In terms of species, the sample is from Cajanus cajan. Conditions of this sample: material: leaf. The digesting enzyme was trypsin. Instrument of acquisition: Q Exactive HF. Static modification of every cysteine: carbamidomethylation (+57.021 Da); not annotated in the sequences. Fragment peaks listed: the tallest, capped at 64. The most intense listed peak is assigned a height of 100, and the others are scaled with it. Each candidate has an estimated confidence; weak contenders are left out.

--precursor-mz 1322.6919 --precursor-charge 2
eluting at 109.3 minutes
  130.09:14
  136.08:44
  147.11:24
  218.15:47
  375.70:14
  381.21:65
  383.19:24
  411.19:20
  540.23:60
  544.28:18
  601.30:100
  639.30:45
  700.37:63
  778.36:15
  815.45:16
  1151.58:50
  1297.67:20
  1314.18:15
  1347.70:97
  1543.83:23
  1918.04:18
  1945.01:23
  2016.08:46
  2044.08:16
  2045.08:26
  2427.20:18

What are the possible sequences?
[Gln->pyro-Glu]-QEGLEVLGWRPVPVNTSVVGYYAK
Reliability: 99%
Competing matches: none

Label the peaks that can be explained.
601.30: y5, 1347.70: b12, 381.21: y3, 700.37: y6, 540.23: b5, 1151.58: b10, 218.15: y2, 2016.08: a19, 639.30: b6, 136.08: imm(Y), 2045.08: b19 isotope, 147.11: y1, 383.19: a4, 1945.01: b18, 1543.83: b14, 411.19: b4, 1297.67: y12, 544.28: y4, 2044.08: b19, 1314.18: precursor-NH3^2+, 130.09: y1-NH3

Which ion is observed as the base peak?
The peak at m/z 601.30 is y5: the last 5 residues (GYYAK), charge 1+.